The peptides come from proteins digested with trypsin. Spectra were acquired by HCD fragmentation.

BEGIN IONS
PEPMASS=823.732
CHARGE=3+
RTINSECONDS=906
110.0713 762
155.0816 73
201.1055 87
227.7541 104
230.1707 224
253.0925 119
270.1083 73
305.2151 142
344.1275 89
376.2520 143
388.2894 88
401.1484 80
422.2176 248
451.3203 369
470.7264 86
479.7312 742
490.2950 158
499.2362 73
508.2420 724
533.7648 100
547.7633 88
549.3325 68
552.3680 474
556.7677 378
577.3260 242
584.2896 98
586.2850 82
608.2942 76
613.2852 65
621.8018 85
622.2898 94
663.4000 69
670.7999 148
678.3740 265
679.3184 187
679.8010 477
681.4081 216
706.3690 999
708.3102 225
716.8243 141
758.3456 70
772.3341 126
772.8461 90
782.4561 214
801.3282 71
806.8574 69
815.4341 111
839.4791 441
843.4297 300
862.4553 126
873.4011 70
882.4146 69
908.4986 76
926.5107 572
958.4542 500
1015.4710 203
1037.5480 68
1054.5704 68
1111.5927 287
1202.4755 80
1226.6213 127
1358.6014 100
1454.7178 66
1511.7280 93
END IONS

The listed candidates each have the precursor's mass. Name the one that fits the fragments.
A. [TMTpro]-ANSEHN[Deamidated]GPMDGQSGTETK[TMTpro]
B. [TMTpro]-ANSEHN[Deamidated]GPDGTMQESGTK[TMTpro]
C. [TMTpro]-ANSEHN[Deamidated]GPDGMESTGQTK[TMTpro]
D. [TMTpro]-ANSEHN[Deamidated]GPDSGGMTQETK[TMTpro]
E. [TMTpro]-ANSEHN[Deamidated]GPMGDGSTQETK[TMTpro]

A, which is [TMTpro]-ANSEHN[Deamidated]GPMDGQSGTETK[TMTpro]. Looking at matched b and y ions, we get 27 for A, 16 for B, 19 for C, 17 for D and 21 for E.

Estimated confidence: 99%
Assignments: b4 706.3690, Imm-H 110.0713, b6^2 479.7312, b7^2 508.2420, y6 926.5107, b6 958.4542, b10^2 679.8010, y2 552.3680, y5 839.4791, b8^2 556.7677, y1 451.3203, b5 843.4297, y8 1111.5927, a4 678.3740, b5^2 422.2176, b3 577.3260, b11^2 708.3102, y3 681.4081, y4 782.4561, b7 1015.4710, b2 490.2950, b10-H2O^2 670.7999, b1 376.2520, cleaved tag 305.2151, y9 1226.6213, internal HN[Deamidated] 253.0925, a5 815.4341, b10 1358.6014, b9^2 622.2898, y12 1511.7280, internal PMD 344.1275, b8-H2O^2 547.7633, b6-H2O^2 470.7264, internal N[Deamidated]GPM 401.1484, y6-H2O 908.4986, internal GP 155.0816, internal N[Deamidated]GP 270.1083, b7-H2O^2 499.2362, y14-H2O^2 873.4011, y3-H2O 663.4000, b13-H2O^2 806.8574, y14^2 882.4146, y7-NH3 1037.5480, y7 1054.5704, a3 549.3325, y11 1454.7178, b9-H2O^2 613.2852